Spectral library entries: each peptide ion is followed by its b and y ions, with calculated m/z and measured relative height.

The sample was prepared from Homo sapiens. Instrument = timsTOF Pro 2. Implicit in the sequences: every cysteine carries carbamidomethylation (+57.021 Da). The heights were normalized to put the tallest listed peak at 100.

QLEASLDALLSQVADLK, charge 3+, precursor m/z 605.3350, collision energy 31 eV
• 260.197(29%) y2
• 371.193(32%) b3
• 380.714(51%) y7++
• 437.256(31%) y8++
• 442.230(24%) b4
• 446.261(49%) y4
• 529.262(28%) b5
• 545.329(55%) y5
• 642.346(41%) b6
• 673.388(45%) y6
• 757.373(56%) b7
• 760.420(100%) y7
• 828.410(46%) b8
• 873.504(36%) y8
• 941.494(24%) b9
• 986.588(22%) y9
• 1172.652(34%) y11

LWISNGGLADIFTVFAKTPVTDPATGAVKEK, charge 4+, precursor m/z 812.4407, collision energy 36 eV
• 300.171(71%) b2
• 366.716(32%) y7++
• 413.255(37%) b3
• 450.761(100%) y9++
• 500.287(27%) b4
• 503.319(27%) y4
• 508.275(37%) y10++
• 574.356(36%) y5
• 631.377(36%) y6
• 707.383(46%) y14++
• 728.373(39%) b7
• 732.425(38%) y7
• 771.430(26%) y15++
• 803.462(29%) y8
• 806.949(35%) y16++
• 841.457(23%) b8
• 880.483(32%) y17++
• 900.515(68%) y9
• 930.017(37%) y18++
• 980.541(46%) y19++
• 1015.542(20%) y10
• 1016.549(22%) b19++
• 1027.521(19%) b10
• 1054.075(32%) y20++
• 1110.617(9%) y21++
• 1116.589(35%) y11
• 1168.131(40%) y22++
• 1174.120(43%) b22++
• 1203.649(31%) y23++
• 1260.191(32%) y24++
• 1288.702(9%) y25++
• 1312.711(24%) y13
• 1317.213(18%) y26++
• 1374.234(32%) y27++

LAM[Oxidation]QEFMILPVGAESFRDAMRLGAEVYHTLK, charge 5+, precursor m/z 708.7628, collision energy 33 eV
• 361.245(81%) y3
• 445.243(81%) y7++
• 498.303(36%) y4
• 589.265(60%) b5
• 661.367(57%) y5
• 709.385(100%) y12++
• 736.333(73%) b6
• 744.903(97%) y13++
• 802.417(81%) y14++
• 867.374(46%) b7
• 889.478(62%) y7
• 954.001(87%) y16++
• 980.458(97%) b8
• 1289.663(7%) b11
• 1590.277(7%) b28++

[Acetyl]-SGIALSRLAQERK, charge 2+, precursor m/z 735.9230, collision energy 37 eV
• 300.155(24%) b3
• 303.214(26%) y2
• 631.352(13%) y5
• 727.410(100%) b7
• 744.436(34%) y6
• 911.531(22%) b9
• 987.569(16%) y8
• 1039.589(29%) b10
• 1168.632(5%) b11

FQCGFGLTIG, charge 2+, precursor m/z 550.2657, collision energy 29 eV
• 276.134(98%) b2
• 290.171(65%) y3
• 403.255(67%) y4
• 436.165(87%) b3
• 607.345(23%) y6
• 640.255(100%) b5
• 664.366(91%) y7
• 697.276(89%) b6
• 810.360(67%) b7
• 824.397(79%) y8
• 911.408(51%) b8

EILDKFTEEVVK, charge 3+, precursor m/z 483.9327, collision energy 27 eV
• 246.181(96%) y2
• 345.250(51%) y3
• 474.292(47%) y4
• 490.277(100%) y8++
• 547.790(78%) y9++
• 599.340(76%) b5
• 603.335(59%) y5
• 604.332(79%) y10++
• 660.874(52%) y11++
• 704.383(46%) y6
• 851.451(60%) y7
• 976.499(32%) b8
• 979.546(32%) y8
• 1094.573(29%) y9
• 1207.657(5%) y10

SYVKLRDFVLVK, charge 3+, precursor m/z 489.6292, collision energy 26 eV
• 251.103(29%) b2
• 350.171(21%) b3
• 359.265(30%) y3
• 495.311(35%) y8++
• 554.811(39%) b9++
• 559.358(100%) y9++
• 605.402(29%) y5
• 608.892(53%) y10++
• 611.353(35%) b10++
• 660.887(43%) b11++
• 690.424(20%) y11++
• 876.530(11%) y7
• 1009.547(9%) b8
• 1108.615(31%) b9
• 1221.699(14%) b10

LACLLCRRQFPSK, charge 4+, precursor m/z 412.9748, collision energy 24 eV
• 303.666(6%) y5++
• 331.198(78%) y3
• 596.324(100%) y9++
• 606.325(47%) y5
• 652.866(79%) y10++
• 659.847(49%) b10++
• 732.882(60%) y11++

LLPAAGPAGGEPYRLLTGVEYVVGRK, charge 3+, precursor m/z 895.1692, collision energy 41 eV
• 395.265(38%) b4
• 466.302(32%) b5
• 523.324(27%) b6
• 691.414(35%) b8
• 721.436(43%) y6
• 788.946(43%) b16++
• 839.470(40%) b17++
• 875.504(100%) y15++
• 1081.092(53%) y20++
• 1109.603(29%) y21++
• 1113.102(46%) b22++
• 1145.121(29%) y22++
• 1180.640(24%) y23++
• 1220.700(5%) y11
• 1229.166(56%) y24++

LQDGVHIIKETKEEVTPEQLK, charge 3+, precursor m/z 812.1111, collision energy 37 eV
• 600.827(100%) y10++
• 614.351(78%) y5
• 681.891(88%) b12++
• 715.398(39%) y6
• 746.412(78%) b13++
• 779.920(23%) y13++
• 810.933(31%) b14++
• 814.467(19%) y7
• 943.509(17%) y8
• 961.533(30%) y16++
• 1072.552(42%) y9
• 1097.092(81%) y19++
• 1200.647(50%) y10
• 1234.679(41%) b11
• 1301.695(14%) y11

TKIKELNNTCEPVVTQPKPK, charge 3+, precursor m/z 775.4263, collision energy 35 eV
• 469.313(64%) y4
• 471.329(47%) b4
• 497.308(78%) y9++
• 521.798(100%) b9++
• 597.372(69%) y5
• 641.845(64%) y11++
• 666.335(84%) b11++
• 714.861(35%) b12++
• 797.488(77%) y7
• 813.930(49%) b14++
• 896.556(83%) y8
• 941.541(34%) b8
• 993.609(44%) y9

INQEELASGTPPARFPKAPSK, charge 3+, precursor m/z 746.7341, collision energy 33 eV
• 228.134(28%) b2
• 331.198(14%) y3
• 356.193(37%) b3
• 402.235(26%) y4
• 485.235(47%) b4
• 501.298(37%) y9++
• 598.351(69%) y11++
• 614.278(46%) b5
• 627.382(22%) y6
• 648.875(26%) y12++
• 677.385(32%) y13++
• 720.902(47%) y14++
• 727.362(16%) b6
• 756.420(100%) y15++
• 798.399(29%) b7
• 812.962(59%) y16++
• 877.483(34%) y17++
• 885.431(18%) b8
• 942.005(55%) y18++
• 1006.034(28%) y19++
• 1043.500(28%) b10
• 1063.055(29%) y20++
• 1195.695(25%) y11

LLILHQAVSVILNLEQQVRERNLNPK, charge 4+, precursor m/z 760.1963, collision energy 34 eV
• 244.166(100%) y2
• 340.259(82%) b3
• 471.293(40%) y4
• 488.303(75%) b9++
• 590.402(53%) b5
• 594.379(81%) b11++
• 718.461(72%) b6
• 755.908(55%) y12++
• 789.498(85%) b7
• 812.450(66%) y13++
• 869.471(59%) y14++
• 870.479(79%) y7
• 888.567(24%) b8
• 926.013(48%) y15++
• 975.599(8%) b9
• 982.555(33%) y16++
• 1074.667(60%) b10
• 1075.606(81%) y18++
• 1125.140(14%) y19++
• 1125.649(43%) y9
• 1160.658(82%) y20++
• 1187.751(74%) b11